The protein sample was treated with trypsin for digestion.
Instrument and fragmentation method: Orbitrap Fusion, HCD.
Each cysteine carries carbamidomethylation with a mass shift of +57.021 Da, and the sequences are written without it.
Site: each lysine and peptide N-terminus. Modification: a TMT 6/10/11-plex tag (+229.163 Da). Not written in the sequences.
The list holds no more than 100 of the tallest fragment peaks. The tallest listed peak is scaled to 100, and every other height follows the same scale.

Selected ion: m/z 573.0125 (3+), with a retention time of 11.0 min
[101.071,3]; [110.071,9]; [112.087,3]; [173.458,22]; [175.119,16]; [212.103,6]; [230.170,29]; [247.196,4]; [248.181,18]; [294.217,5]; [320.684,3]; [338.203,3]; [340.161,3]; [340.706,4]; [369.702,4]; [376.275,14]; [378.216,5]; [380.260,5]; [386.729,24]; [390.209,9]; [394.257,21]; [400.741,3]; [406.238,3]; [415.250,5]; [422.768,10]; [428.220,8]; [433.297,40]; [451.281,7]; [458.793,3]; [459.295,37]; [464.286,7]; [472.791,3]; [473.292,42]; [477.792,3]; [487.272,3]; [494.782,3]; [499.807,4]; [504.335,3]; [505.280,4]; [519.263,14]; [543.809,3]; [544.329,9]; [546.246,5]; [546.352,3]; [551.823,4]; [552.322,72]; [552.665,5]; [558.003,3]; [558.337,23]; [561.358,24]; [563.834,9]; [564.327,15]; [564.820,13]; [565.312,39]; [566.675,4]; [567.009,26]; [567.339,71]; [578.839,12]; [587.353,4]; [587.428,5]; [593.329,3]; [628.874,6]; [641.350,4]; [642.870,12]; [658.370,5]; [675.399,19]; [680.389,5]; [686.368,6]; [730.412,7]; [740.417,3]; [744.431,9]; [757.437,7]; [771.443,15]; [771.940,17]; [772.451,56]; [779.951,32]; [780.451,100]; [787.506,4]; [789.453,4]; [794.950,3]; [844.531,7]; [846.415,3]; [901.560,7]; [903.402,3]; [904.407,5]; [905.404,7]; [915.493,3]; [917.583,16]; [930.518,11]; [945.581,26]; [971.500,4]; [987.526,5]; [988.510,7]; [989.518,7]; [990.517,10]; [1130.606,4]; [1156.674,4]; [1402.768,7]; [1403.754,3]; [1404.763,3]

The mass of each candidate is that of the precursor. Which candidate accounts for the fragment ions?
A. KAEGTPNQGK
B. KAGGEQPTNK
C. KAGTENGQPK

Result: A, KAEGTPNQGK. Per candidate, the matched b and y ions number 20 for A, 7 for B and 8 for C.

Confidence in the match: 0.99
Ion assignments: 101.071 is immonium Q; 230.170 is tag ion; 294.217 is b(1) 2+; 338.203 is y(4) 2+; 340.161 is int PNQ; 376.275 is y(1); 378.216 is y(5)-NH3 2+; 386.729 is y(5) 2+; 394.257 is b(3) 2+; 422.768 is b(4) 2+; 433.297 is y(2); 464.286 is b(5)-H2O 2+; 473.292 is b(5) 2+; 544.329 is y(3)-NH3; 561.358 is y(3); 567.009 is precursor-H2O 3+; 567.339 is precursor-NH3 3+; 578.839 is b(7) 2+; 587.428 is b(1); 642.870 is b(8) 2+; 658.370 is y(4)-NH3; 675.399 is y(4); 772.451 is y(5); 787.506 is b(3); 844.531 is b(4); 917.583 is a(5); 930.518 is y(7); 945.581 is b(5); 1130.606 is y(9); 1156.674 is b(7)